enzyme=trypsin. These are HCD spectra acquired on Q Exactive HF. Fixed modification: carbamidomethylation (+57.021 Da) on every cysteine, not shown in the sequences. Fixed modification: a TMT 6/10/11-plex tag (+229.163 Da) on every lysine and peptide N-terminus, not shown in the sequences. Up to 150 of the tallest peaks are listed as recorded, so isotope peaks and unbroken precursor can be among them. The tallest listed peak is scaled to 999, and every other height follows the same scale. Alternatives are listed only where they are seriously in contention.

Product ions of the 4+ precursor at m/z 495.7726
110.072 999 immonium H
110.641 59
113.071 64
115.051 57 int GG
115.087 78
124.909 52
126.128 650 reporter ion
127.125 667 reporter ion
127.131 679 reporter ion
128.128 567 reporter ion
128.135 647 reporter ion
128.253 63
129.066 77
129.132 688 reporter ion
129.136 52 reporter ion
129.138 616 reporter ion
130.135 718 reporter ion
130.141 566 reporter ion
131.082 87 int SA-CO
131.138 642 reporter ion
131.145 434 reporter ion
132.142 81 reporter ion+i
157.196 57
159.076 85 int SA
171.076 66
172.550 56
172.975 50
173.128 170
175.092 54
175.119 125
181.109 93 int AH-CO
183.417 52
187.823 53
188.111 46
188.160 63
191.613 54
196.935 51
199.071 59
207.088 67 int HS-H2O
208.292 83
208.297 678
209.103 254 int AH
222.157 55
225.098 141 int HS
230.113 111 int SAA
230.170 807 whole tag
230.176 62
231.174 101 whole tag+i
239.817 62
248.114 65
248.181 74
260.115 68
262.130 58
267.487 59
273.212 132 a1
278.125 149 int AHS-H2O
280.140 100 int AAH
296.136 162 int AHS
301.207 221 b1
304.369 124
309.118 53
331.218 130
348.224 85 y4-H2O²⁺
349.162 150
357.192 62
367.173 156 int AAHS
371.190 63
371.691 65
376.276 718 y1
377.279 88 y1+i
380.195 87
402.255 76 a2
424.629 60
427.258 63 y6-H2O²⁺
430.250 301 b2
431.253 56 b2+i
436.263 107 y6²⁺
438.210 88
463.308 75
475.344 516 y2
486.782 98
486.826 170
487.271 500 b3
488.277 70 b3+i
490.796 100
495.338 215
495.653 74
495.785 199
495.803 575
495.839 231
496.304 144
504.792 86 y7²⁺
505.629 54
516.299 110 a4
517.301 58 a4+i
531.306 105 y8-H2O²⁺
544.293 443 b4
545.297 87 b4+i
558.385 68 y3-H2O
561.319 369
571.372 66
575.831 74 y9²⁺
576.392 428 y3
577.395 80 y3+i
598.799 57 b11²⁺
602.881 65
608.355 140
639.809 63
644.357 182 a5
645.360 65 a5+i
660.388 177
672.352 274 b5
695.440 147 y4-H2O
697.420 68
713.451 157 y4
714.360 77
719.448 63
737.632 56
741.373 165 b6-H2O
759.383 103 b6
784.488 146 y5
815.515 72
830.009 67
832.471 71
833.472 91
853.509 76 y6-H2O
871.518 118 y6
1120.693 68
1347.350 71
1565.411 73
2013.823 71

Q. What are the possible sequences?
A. AEGGQSAAAHSAHTVK
Match probability: 99%
Other candidates: none close

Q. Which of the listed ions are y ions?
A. y1, y2, y3, y4, y5, y6, y7 and y9.

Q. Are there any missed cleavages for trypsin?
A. Missed cleavages: none.